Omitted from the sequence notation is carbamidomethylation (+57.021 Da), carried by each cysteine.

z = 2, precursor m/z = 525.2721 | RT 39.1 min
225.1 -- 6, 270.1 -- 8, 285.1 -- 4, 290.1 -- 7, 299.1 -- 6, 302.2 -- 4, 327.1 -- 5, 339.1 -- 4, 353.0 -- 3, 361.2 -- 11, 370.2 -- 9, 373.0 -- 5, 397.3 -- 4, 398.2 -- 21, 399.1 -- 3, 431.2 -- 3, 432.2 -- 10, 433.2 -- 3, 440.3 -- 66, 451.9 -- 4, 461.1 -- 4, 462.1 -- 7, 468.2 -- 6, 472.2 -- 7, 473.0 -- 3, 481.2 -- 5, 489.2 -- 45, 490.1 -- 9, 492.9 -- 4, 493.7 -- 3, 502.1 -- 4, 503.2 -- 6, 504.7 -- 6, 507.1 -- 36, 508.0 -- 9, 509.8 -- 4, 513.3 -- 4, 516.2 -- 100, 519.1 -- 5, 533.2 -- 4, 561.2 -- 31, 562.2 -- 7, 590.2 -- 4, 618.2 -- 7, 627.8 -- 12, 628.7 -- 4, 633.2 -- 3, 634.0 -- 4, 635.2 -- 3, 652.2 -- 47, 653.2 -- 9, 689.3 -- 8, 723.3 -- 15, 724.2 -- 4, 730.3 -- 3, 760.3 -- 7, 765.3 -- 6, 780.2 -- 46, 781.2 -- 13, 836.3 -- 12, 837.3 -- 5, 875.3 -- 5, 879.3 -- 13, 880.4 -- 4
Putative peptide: GIVGAYGAADR (confidence 0.99)
Modified residues: none; Elemental formula: C45H72N14O15; Calculated mass: 1048.5302 Da; Mass error: -0.5 ppm; Share of listed intensity explained: 73%; Cleavages seen: 9 of 10; Protein: Outer membrane porin F (ompF, P02931); Protein's organism: Escherichia coli; Neutral mass: 1048.530 Da; Termini: one end was not made by the enzyme
Labelled peaks: 270.1 = b3, 290.1 = y2, 299.1 = a4, 327.1 = b4, 361.2 = y3, 370.2 = a5, 398.2 = b5, 399.1 = b5 isotope, 432.2 = y4, 433.2 = y4 isotope, 440.3 = y9++, 472.2 = y5-NH3, 489.2 = y5, 490.1 = y5 isotope, 516.2 = precursor-H2O++, 533.2 = a6, 561.2 = b6, 562.2 = b6 isotope, 590.2 = a7, 618.2 = b7, 652.2 = y6, 653.2 = y6 isotope, 689.3 = b8, 723.3 = y7, 724.2 = y7 isotope, 760.3 = b9, 780.2 = y8, 781.2 = y8 isotope, 875.3 = b10, 879.3 = y9, 880.4 = y9 isotope

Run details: Sample source (organism): Escherichia coli. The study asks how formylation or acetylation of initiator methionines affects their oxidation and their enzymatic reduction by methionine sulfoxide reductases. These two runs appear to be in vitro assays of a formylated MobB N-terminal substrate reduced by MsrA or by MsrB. Enzyme used for proteolysis: trypsin. Ion dissociation was performed by CID. Fragments were measured at unit resolution, so match them within 0.5 m/z.